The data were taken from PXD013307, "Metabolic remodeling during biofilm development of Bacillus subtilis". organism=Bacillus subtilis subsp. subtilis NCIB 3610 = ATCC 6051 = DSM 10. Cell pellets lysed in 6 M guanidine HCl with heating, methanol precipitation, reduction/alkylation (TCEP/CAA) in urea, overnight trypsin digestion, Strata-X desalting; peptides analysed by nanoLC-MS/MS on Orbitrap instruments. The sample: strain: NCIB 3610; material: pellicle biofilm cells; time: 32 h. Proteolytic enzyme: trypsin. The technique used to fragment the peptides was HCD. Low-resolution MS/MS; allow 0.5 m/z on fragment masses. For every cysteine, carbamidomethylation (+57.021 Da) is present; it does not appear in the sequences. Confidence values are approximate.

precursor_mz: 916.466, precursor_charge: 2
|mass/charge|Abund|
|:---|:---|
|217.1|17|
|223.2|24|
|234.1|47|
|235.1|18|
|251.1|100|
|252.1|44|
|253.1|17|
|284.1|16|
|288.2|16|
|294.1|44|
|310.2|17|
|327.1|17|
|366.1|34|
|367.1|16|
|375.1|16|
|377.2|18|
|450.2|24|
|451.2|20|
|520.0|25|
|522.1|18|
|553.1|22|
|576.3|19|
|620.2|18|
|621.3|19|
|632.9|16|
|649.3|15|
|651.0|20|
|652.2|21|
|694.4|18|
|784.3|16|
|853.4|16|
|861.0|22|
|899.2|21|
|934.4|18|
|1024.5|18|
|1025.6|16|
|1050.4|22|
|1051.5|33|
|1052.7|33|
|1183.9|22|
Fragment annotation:
223.2,a2
251.1,b2
294.1,y2
366.1,b3
375.1,y3-H2O
450.2,y4
522.1,b5
620.2,y6
651.0,b6
1050.4,y9
Candidates: {"LHN(deam)GVEMPWFGLGVFK": "strong, 95%"}
Modifications: deamidation on N3 | Molecular formula: C88H126N20O21S | Explained intensity: 34% | Species: Bacillus subtilis | Order not shown by the fragments: L1-H2, G4-V5, P8-F10, G11-L12, G13-V14, F15-K16